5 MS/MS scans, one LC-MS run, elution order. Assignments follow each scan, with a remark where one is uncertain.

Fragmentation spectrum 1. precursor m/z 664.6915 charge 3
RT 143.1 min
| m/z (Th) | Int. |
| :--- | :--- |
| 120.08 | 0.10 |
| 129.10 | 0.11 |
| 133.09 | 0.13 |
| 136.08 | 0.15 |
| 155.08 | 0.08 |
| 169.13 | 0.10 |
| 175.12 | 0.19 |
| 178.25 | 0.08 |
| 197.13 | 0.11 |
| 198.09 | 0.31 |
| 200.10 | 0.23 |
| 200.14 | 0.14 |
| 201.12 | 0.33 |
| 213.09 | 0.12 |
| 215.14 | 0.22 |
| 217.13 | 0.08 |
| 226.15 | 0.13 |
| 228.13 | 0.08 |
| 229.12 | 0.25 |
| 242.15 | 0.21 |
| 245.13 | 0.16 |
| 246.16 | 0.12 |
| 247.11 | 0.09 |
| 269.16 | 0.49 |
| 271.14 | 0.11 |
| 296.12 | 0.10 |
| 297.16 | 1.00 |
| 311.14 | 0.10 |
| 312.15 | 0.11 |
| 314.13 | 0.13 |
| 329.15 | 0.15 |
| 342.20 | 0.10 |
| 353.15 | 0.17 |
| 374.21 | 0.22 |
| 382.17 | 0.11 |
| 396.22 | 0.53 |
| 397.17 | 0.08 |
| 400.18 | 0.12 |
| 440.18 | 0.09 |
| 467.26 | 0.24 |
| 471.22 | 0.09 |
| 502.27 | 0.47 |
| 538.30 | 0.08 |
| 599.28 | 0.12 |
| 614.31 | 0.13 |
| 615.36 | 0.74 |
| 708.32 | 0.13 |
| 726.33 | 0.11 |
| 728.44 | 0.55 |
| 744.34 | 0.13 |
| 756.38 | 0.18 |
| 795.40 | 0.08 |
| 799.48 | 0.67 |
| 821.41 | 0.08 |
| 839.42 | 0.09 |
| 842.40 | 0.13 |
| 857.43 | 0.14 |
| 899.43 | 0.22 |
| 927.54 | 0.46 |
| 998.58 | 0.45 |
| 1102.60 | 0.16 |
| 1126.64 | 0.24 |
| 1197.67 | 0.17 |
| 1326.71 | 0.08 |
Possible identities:
  (carb)-GPVVAAQEAQAQAILQQAR - 85%
Molecular formula: C84H142N28O28; Calculated monoisotopic mass: 1991.0548 Da; Bond coverage: 17 of 18
Identified fragments: 175.12 -> y1 | 246.16 -> y2 | 374.21 -> y3 | 502.27 -> y4 | 615.36 -> y5 | 728.44 -> y6 | 799.48 -> y7 | 927.54 -> y8 | 998.58 -> y9 | 1126.64 -> y10 | 1197.67 -> y11 | 1326.71 -> y12 | 198.09 -> b2 | 297.16 -> b3 | 396.22 -> b4 | 467.26 -> b5 | 538.30 -> b6 | 795.40 -> b8 | 269.16 -> a3 | 169.13 -> PV-CO internal | 197.13 -> PV internal | 200.10 -> AQ internal | 242.15 -> LQ internal | 271.14 -> AAQ internal | 311.14 -> AQE-H2O internal | 329.15 -> AQE internal | 400.18 -> AAQE internal

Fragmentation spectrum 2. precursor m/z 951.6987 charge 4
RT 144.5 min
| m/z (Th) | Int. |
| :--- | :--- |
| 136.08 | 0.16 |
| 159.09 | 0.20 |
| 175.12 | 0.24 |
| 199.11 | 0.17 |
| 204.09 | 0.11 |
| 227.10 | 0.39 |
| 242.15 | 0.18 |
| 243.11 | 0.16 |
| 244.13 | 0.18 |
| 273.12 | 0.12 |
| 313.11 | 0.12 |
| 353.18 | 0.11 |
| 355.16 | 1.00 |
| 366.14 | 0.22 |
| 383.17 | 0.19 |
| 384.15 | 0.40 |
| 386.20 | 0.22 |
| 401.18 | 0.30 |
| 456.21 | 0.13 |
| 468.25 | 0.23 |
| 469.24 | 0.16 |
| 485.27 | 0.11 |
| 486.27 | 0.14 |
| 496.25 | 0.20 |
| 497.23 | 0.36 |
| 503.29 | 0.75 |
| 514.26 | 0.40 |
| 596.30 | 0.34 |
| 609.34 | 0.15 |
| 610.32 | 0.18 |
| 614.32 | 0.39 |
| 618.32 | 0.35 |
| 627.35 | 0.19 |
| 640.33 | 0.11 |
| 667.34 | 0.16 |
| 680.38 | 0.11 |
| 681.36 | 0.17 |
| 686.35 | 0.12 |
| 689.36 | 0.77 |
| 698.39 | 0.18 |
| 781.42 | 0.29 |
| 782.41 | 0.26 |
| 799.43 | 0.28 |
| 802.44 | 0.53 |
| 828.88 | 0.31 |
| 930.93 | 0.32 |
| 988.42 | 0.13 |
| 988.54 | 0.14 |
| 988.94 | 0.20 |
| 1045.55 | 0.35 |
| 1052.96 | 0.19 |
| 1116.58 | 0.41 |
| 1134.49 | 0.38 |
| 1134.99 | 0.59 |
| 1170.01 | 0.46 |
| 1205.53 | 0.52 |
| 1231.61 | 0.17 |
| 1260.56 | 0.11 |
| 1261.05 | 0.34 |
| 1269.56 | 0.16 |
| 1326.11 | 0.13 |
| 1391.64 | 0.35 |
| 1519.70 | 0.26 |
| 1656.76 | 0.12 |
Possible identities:
  QNSAIIATPEQLQAAYEDGFHQC(cam)DAGWLADQTVR - 99%
Molecular formula: C164H247N47O56S; Calculated monoisotopic mass: 3802.7646 Da; Bond coverage: 24 of 33
Identified fragments: 175.12 -> y1 | 503.29 -> y4 | 618.32 -> y5 | 689.36 -> y6 | 802.44 -> y7 | 1045.55 -> y9 | 1116.58 -> y10 | 1231.61 -> y11 | 1391.64 -> y12 | 1519.70 -> y13 | 1656.76 -> y14 | 828.88 -> y14^2 | 930.93 -> y16^2 | 1052.96 -> y18^2 | 1134.49 -> y19^2 | 1170.01 -> y20^2 | 1205.53 -> y21^2 | 1269.56 -> y22^2 | 1326.11 -> y23^2 | 243.11 -> b2 | 401.18 -> b4 | 514.26 -> b5 | 627.35 -> b6 | 698.39 -> b7 | 799.43 -> b8 | 486.27 -> y4-NH3 | 1260.56 -> y22-H2O^2 | 1261.05 -> y22-NH3^2 | 313.11 -> b3-NH3 | 383.17 -> b4-H2O | 384.15 -> b4-NH3 | 496.25 -> b5-H2O | 497.23 -> b5-NH3 | 609.34 -> b6-H2O | 610.32 -> b6-NH3 | 680.38 -> b7-H2O | 681.36 -> b7-NH3 | 781.42 -> b8-H2O | 782.41 -> b8-NH3 | 199.11 -> TP internal | 227.10 -> PE internal | 242.15 -> QL internal | 273.12 -> NSA internal | 355.16 -> PEQ internal | 386.20 -> NSAI internal | 456.21 -> TPEQ internal | 468.25 -> PEQL internal | 596.30 -> PEQLQ internal | 667.34 -> PEQLQA internal | 136.08 -> immonium Y | 159.09 -> immonium W | 1134.99 -> y19^2 13C

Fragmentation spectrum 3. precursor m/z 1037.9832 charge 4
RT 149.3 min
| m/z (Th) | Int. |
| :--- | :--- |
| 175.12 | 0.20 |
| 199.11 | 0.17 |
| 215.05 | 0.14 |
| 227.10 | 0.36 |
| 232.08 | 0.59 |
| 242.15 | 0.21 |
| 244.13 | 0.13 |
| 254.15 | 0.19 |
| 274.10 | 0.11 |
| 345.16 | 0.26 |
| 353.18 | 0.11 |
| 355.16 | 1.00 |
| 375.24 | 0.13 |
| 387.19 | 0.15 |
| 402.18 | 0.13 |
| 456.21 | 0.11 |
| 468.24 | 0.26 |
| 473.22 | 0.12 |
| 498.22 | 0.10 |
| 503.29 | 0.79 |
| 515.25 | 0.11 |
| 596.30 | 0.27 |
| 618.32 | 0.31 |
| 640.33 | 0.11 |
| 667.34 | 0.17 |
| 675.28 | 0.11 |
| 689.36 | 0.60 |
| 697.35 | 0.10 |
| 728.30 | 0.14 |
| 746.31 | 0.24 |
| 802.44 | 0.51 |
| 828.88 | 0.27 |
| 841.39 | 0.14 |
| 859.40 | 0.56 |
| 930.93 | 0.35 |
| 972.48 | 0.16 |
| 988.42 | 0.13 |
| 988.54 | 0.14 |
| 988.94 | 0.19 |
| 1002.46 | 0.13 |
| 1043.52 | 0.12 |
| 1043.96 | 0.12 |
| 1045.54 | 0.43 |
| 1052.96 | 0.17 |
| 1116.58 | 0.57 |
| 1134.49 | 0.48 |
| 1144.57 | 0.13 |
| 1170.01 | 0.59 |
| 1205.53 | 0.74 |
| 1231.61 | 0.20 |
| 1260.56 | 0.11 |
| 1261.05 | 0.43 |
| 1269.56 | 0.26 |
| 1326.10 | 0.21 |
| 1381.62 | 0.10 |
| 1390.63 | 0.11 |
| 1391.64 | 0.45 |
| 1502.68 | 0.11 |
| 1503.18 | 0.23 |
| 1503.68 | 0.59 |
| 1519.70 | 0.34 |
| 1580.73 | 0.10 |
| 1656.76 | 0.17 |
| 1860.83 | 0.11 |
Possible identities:
  AC(cam)LQN(deam)SAIIATPEQLQAAYEDGFHQC(cam)DAGWLADQTVR - 90%
  AC(cam)LQ(deam)NSAIIATPEQLQAAYEDGFHQC(cam)DAGWLADQTVR - 5%
Positional isomers that this scan does not fully resolve.
Molecular formula: C178H270N50O61S2; Calculated monoisotopic mass: 4147.9004 Da; Bond coverage: 28 of 36
Identified fragments for the leading candidate: 175.12 -> y1 | 375.24 -> y3 | 503.29 -> y4 | 618.32 -> y5 | 689.36 -> y6 | 802.44 -> y7 | 1045.54 -> y9 | 1116.58 -> y10 | 1231.61 -> y11 | 1391.64 -> y12 | 1519.70 -> y13 | 1656.76 -> y14 | 828.88 -> y14^2 | 1860.83 -> y16 | 930.93 -> y16^2 | 1052.96 -> y18^2 | 1134.49 -> y19^2 | 1170.01 -> y20^2 | 1205.53 -> y21^2 | 1269.56 -> y22^2 | 1326.10 -> y23^2 | 1503.18 -> y26^2 | 1002.46 -> y26^3 | 232.08 -> b2 | 345.16 -> b3 | 473.22 -> b4 | 675.28 -> b6 | 746.31 -> b7 | 859.40 -> b8 | 972.48 -> b9 | 1043.52 -> b10 | 1144.57 -> b11 | 1502.68 -> y13-NH3 | 1043.96 -> y18-H2O^2 | 1260.56 -> y22-H2O^2 | 1261.05 -> y22-NH3^2 | 1381.62 -> y24-NH3^2 | 728.30 -> b7-H2O | 841.39 -> b8-H2O | 199.11 -> TP internal | 227.10 -> PE internal | 242.15 -> LQ internal | 274.10 -> N(deam)SA internal | 355.16 -> PEQ internal | 387.19 -> N(deam)SAI internal | 402.18 -> C(cam)LQ internal | 456.21 -> TPEQ internal | 468.24 -> PEQL internal | 596.30 -> PEQLQ internal | 667.34 -> PEQLQA internal | 1503.68 -> y26^2 13C

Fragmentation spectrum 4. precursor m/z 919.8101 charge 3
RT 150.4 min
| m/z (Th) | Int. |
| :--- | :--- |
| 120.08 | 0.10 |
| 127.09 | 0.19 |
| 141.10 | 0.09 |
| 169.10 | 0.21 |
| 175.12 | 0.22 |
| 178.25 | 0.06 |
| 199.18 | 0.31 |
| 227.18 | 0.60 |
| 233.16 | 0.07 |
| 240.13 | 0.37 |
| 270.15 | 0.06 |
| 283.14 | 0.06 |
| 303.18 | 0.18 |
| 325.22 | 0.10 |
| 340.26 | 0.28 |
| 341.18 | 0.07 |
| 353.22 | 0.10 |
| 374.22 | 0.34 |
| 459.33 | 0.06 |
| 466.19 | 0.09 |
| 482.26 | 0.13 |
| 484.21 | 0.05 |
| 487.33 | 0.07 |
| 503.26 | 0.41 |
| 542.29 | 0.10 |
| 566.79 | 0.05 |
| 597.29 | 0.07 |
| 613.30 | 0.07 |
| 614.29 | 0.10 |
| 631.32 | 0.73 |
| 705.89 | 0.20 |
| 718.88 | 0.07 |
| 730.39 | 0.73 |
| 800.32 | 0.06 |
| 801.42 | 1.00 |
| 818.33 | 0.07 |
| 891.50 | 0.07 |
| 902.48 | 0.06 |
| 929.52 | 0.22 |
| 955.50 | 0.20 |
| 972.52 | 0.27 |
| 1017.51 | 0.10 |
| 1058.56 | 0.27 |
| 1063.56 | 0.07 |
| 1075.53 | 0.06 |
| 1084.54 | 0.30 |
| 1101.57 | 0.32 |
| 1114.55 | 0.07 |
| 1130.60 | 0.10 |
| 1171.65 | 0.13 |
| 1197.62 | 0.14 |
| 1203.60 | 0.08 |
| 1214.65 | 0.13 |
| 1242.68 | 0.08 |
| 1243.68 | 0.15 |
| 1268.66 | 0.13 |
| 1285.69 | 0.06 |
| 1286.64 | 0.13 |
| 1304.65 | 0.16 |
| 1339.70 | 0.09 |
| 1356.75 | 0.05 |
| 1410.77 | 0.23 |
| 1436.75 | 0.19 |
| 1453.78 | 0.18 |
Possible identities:
  LLLFSDGNSQGATPAAIEK(carb)AVQEAQR - 90%
Molecular formula: C118H193N35O41; Calculated monoisotopic mass: 2756.4093 Da; Bond coverage: 16 of 25
Identified fragments: 175.12 -> y1 | 303.18 -> y2 | 374.22 -> y3 | 503.26 -> y4 | 631.32 -> y5 | 730.39 -> y6 | 801.42 -> y7 | 972.52 -> y8 | 1101.57 -> y9 | 1214.65 -> y10 | 1285.69 -> y11 | 1453.78 -> y13 | 227.18 -> b2 | 340.26 -> b3 | 487.33 -> b4 | 1203.60 -> b12 | 1304.65 -> b13 | 613.30 -> y5-H2O | 614.29 -> y5-NH3 | 955.50 -> y8-NH3 | 1084.54 -> y9-NH3 | 1197.62 -> y10-NH3 | 1268.66 -> y11-NH3 | 1339.70 -> y12-NH3 | 1436.75 -> y13-NH3 | 718.88 -> y13-NH3^2 | 1114.55 -> b11-H2O | 1286.64 -> b13-H2O | 199.18 -> a2 | 459.33 -> a4 | 141.10 -> PA-CO internal | 169.10 -> PA internal | 240.13 -> PAA internal | 270.15 -> ATP internal | 341.18 -> ATPA internal | 353.22 -> PAAI internal | 482.26 -> PAAIE internal | 120.08 -> immonium F

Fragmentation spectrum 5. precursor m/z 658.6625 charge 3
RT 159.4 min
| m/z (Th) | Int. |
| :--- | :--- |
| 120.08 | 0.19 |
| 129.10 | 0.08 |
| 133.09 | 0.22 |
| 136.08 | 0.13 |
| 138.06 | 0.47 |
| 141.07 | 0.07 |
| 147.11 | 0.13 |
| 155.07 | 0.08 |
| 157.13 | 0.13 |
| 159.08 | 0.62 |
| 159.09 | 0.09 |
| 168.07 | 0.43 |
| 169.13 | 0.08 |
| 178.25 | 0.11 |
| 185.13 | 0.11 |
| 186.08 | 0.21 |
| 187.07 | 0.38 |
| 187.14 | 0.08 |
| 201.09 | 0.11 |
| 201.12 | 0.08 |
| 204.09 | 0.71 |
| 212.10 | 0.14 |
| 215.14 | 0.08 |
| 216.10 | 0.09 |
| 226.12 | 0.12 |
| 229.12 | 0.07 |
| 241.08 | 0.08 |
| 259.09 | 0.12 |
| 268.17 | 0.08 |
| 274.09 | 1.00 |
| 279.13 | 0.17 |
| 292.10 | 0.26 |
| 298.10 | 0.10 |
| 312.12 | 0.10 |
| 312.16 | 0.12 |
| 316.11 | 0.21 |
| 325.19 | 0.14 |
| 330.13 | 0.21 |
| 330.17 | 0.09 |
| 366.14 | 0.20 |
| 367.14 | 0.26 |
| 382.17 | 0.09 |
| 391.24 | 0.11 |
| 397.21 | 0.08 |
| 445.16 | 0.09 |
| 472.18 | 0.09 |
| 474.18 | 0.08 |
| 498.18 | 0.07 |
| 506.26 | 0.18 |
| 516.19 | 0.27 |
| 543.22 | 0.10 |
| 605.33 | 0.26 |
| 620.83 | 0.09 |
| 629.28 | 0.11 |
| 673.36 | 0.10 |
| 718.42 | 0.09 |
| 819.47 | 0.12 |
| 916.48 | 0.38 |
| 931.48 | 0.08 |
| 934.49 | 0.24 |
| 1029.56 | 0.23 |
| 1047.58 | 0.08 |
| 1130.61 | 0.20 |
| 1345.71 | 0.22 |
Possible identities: unknown

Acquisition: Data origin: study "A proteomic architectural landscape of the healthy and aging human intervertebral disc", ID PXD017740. Species of origin: Homo sapiens. Sample conditions: material: intervertebral disc; extract: 4M guanidine hydrochloride extract, tryptic peptides; fraction: high pH reversed-phase fraction 2. The digest was prepared with trypsin. The mass spectrometer used was Orbitrap Fusion Lumos, with HCD as the fragmentation method.